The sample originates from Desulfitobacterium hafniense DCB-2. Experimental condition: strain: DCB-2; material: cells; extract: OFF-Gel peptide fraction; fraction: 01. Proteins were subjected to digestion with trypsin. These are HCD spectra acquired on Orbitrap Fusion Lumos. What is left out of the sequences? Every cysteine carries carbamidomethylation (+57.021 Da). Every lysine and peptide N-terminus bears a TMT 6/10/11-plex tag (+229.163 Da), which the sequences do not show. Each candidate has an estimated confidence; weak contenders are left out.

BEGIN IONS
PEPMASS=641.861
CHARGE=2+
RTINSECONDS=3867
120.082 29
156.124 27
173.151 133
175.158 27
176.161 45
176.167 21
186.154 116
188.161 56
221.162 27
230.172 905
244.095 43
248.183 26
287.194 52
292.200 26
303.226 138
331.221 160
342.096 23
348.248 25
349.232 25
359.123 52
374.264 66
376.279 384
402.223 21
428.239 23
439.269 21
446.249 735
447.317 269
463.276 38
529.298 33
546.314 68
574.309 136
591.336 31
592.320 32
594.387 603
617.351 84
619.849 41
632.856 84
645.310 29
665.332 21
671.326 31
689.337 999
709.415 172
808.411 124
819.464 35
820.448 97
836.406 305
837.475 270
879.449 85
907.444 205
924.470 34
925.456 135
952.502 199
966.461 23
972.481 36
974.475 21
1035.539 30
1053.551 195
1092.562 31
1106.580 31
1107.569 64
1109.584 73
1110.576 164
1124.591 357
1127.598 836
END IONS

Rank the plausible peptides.
TDQDFAK 99%

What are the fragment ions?
y1 +K = 376.279, y2 +A = 447.317, y3 +F = 594.387, y4 +D = 709.415, y5 +Q = 837.475, y6 +D = 952.502, b1 +T = 331.221, b2 +D = 446.249, b3 +Q = 574.309, b4 +D = 689.337, b5 +F = 836.406, b6 +A = 907.444, y5-18 = 819.464, y5-17 = 820.448, b2-18 = 428.239, b4-18 = 671.326, a1 = 303.226, a3 = 546.314, a5 = 808.411, a6 = 879.449, prec-18(2+) = 632.856, internal DQ = 244.095, internal DQD = 359.123, imm. F = 120.082, cleaved tag = 230.172

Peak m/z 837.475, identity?
The peak at m/z 837.475 is y5: the last 5 residues (QDFAK), charge 1+.

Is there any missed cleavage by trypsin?
No site was missed.

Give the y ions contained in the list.
y1, y2, y3, y4, y5 and y6.

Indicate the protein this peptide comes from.
Nif11 domain-containing protein (Dhaf_0108, B8FZ94), residues 15 to 21.